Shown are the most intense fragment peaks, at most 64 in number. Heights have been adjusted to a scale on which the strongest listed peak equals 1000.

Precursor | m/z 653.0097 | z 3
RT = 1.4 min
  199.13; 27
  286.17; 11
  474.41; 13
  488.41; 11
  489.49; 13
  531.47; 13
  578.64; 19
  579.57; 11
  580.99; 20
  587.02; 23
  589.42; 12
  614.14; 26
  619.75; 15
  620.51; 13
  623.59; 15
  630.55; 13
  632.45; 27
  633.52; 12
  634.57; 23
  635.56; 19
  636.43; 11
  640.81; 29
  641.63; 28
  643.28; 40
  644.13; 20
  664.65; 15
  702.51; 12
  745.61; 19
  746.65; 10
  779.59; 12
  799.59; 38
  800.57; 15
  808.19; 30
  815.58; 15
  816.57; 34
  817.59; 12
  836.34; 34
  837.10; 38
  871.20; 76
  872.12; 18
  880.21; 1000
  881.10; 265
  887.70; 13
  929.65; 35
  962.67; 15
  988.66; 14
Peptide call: VVSGGTEN(deam)HLFLLDLVDK [0.90]
Matched intensity: 54%; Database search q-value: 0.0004; Stretches of unproven order: S3-G4, G5-K18
Marked peaks: 808.19 = y14(2+) | 880.21 = y16(2+) | 929.65 = y17(2+) | 199.13 = b2 | 871.20 = y16-18(2+)

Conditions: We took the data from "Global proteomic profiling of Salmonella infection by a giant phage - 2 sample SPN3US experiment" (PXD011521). The peptides result from digestion with trypsin. Recorded on LTQ Orbitrap Velos. Fragment tolerance: 0.5 m/z.